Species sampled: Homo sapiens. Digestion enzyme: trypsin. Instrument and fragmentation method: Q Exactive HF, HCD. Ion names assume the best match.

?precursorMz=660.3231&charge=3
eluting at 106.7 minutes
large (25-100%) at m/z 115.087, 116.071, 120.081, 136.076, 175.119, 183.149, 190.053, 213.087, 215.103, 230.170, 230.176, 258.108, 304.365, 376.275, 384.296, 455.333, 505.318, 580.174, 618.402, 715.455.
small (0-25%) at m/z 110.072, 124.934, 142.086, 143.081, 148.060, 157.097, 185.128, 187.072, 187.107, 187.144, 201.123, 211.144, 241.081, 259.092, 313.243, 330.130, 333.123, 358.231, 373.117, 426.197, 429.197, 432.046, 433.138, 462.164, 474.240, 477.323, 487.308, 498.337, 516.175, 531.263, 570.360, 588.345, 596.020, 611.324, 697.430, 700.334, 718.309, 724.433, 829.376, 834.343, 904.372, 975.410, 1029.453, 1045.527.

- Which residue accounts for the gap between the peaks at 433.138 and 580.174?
  They sit 147.036 apart, and that matches methionine (M) with oxidation (residue mass 147.035).

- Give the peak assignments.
  * 376.275 = y1 +K(tmt)
* 505.318 = y2 +E
* 618.402 = y3 +L
* 715.455 = y4 +P
* 358.231 = y4++
* 190.053 = b1 +(ac)-M(ox)
* 433.138 = b3 +EN
* 580.174 = b4 +M(ox)
* 487.308 = y2-H2O
* 516.175 = b4-CH4SO
* 330.130 = internal AEE
* 333.123 = internal NM(ox)A
* 462.164 = internal ENM(ox)A
* 230.170 = cleaved tag

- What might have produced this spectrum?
  1) (ac)-M(ox)ENM(ox)AEEELLPLEK(tmt) (confident)